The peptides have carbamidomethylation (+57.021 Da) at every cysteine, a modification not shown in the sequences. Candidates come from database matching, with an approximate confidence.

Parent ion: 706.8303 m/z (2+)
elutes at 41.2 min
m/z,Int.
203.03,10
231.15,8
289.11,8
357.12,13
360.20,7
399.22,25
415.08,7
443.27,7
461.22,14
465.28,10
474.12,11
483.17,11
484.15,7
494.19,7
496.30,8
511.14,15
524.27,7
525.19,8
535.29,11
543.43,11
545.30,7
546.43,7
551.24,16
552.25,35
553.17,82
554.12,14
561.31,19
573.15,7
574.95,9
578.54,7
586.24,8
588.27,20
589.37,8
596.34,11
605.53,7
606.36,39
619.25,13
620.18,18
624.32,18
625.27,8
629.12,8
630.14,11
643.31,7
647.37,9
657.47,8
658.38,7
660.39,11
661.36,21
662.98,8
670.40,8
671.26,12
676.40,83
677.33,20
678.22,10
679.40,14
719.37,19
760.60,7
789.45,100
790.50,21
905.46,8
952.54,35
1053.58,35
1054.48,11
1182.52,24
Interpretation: TEETYIDSDALR - 99%
Formula: C59H93N15O25 | Calculated mass: 1411.6467 Da | Precursor error: -0.5 ppm | Matched intensity: 48% | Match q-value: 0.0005 | Protein match: C2H2-type domain-containing protein (TCDM_03018, V5BKE4) | Position in protein: 285-296
Fragment annotation: 203.03 = a2, 231.15 = b2, 360.20 = b3, 443.27 = b4-H2O, 461.22 = b4, 543.43 = y5-H2O, 561.31 = y5, 596.34 = a5, 606.36 = b5-H2O, 624.32 = b5, 625.27 = b5 isotope, 647.37 = y11-H2O^2, 676.40 = y6, 677.33 = y6 isotope, 719.37 = b6-H2O, 789.45 = y7, 790.50 = y7 isotope, 952.54 = y8, 1053.58 = y9, 1054.48 = b9, 1182.52 = y10

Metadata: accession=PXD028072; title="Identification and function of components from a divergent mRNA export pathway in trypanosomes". organism=Trypanosoma cruzi Dm28c. Proteins were digested with trypsin. The experiment used LTQ Orbitrap XL ETD as its mass spectrometer. Fragment tolerance: 0.5 m/z.